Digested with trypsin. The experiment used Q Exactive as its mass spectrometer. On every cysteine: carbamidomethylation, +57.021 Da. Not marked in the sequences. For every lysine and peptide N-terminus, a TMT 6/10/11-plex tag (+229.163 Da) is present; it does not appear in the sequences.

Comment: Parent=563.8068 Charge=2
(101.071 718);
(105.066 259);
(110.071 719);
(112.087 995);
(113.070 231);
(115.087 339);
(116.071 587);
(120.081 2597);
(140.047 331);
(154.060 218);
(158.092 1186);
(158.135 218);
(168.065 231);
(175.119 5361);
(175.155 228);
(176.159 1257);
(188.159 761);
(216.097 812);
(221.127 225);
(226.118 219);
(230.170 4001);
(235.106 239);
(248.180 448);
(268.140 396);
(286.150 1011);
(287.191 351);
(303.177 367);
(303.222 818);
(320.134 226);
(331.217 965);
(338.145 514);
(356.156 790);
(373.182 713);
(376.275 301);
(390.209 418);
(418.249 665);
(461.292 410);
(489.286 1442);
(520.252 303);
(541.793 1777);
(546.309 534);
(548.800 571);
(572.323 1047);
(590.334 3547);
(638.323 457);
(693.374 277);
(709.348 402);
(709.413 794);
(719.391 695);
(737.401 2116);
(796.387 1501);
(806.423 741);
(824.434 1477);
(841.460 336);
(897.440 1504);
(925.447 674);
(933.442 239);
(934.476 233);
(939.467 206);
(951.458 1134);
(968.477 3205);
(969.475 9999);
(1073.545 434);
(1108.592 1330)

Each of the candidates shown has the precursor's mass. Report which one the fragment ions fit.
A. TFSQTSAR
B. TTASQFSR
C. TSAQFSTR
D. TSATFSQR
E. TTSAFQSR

Candidate D, TSATFSQR.

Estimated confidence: 0.99
Peaks accounted for: 101.071 immonium Q, 112.087 immonium R-NH3, 120.081 immonium F, 158.092 y1-NH3, 175.119 y1, 216.097 int. SQ, 230.170 intact tag, 235.106 int. FS, 286.150 y2-NH3, 303.177 y2, 303.222 a1, 331.217 b1, 373.182 y3-NH3, 390.209 y3, 418.249 b2, 461.292 a3, 489.286 b3, 520.252 y4-NH3, 572.323 b4-H2O, 590.334 b4, 638.323 y5, 719.391 b5-H2O, 737.401 b5, 796.387 y7, 806.423 b6-H2O, 824.434 b6, 934.476 b7-H2O